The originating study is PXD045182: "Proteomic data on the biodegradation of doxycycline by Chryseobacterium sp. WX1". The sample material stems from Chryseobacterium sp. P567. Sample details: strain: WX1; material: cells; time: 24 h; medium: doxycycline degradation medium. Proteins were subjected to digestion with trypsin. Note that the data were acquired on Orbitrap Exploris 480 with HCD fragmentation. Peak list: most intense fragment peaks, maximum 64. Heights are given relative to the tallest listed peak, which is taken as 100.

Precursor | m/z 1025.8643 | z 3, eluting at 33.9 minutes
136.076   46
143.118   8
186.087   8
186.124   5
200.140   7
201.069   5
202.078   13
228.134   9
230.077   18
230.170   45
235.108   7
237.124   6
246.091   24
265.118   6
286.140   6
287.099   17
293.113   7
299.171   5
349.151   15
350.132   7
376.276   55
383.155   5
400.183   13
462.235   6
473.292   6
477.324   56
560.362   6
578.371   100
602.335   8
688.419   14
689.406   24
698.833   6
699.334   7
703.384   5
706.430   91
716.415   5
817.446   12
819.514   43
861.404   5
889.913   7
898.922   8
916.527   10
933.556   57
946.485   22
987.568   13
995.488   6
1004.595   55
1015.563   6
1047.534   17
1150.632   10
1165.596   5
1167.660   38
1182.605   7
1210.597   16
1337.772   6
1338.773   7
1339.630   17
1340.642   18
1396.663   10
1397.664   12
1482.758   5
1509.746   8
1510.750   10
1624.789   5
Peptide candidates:
#1 MNVDK[+229.1629]ETYEGLNDGLYANLQTTK[+229.1629], probability 0.99
Modifications: a TMT 6/10/11-plex tag on K5 and a TMT 6/10/11-plex tag on K23; Chemical formula: C128[13C]8H217N31[15N]2O45S; Precursor error: +2.4 ppm; Stretches of unproven order: M1-N2, V3-K5, N12-D13, G14-L15
Fragment matches:
136.076   46 imm. Y
143.118   8 ?
186.087   8 int AN
186.124   5 ?
200.140   7 int LN-CO
201.069   5 ?
202.078   13 ?
228.134   9 int LN
230.077   18 int ND
230.170   45 tag ion
235.108   7 int YA
237.124   6 int TY-CO
246.091   24 b2
265.118   6 int TY
286.140   6 int DGL
287.099   17 int NDG
293.113   7 int YE
299.171   5 int ANL
349.151   15 int YAN
350.132   7 int YEG
376.276   55 y1
383.155   5 ?
400.183   13 int GLND
462.235   6 int LYAN
473.292   6 int DK[+229.1629]
477.324   56 y2
560.362   6 y3-H2O
578.371   100 y3
602.335   8 int DK[+229.1629]E
688.419   14 y4-H2O
689.406   24 y4-NH3
698.833   6 b10²⁺
699.334   7 b10²⁺ M+1
703.384   5 int DK[+229.1629]ET
706.430   91 y4
716.415   5 ?
817.446   12 b5
819.514   43 y5
861.404   5 b13-NH3²⁺
889.913   7 b14-NH3²⁺
898.922   8 ?
916.527   10 y6-NH3
933.556   57 y6
946.485   22 b6
987.568   13 y7-NH3
995.488   6 ?
1004.595   55 y7
1015.563   6 ?
1047.534   17 b7
1150.632   10 y8-NH3
1165.596   5 ?
1167.660   38 y8
1182.605   7 a8
1210.597   16 b8
1337.772   6 y10
1338.773   7 y10 M+1
1339.630   17 b9
1340.642   18 b9 M+1
1396.663   10 b10
1397.664   12 b10 M+1
1482.758   5 ?
1509.746   8 b11
1510.750   10 b11 M+1
1624.789   5 ?